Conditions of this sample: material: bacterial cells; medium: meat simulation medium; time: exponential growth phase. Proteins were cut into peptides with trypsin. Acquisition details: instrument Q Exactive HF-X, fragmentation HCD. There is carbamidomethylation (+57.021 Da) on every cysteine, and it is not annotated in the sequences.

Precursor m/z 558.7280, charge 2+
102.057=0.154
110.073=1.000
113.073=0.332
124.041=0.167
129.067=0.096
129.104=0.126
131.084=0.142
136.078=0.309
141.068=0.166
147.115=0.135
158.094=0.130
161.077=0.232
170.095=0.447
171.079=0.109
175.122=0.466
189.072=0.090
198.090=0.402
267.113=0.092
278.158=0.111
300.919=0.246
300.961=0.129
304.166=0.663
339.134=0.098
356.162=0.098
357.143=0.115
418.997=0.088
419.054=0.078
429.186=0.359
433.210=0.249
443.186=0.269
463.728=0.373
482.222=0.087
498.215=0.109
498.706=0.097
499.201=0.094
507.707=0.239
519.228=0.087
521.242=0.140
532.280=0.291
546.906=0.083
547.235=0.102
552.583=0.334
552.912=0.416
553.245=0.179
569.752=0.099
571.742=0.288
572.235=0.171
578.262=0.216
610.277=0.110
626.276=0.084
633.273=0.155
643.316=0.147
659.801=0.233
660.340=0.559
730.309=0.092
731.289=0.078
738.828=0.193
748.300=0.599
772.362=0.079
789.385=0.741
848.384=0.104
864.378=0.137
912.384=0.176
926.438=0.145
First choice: GMGNM[+15.9949]QGM[+15.9949]MK (confidence 60%); else GMGNM[+15.9949]QGMM[+15.9949]K (confidence 15%); else GM[+15.9949]GNMQGM[+15.9949]MK (confidence 5%)
The fragments leave the site open.
Neutral mass: 1115.441 Da
Peak labels for the leading candidate: {"161.077": "a2", "147.115": "y1", "278.158": "y2", "610.277": "y5", "189.072": "b2"}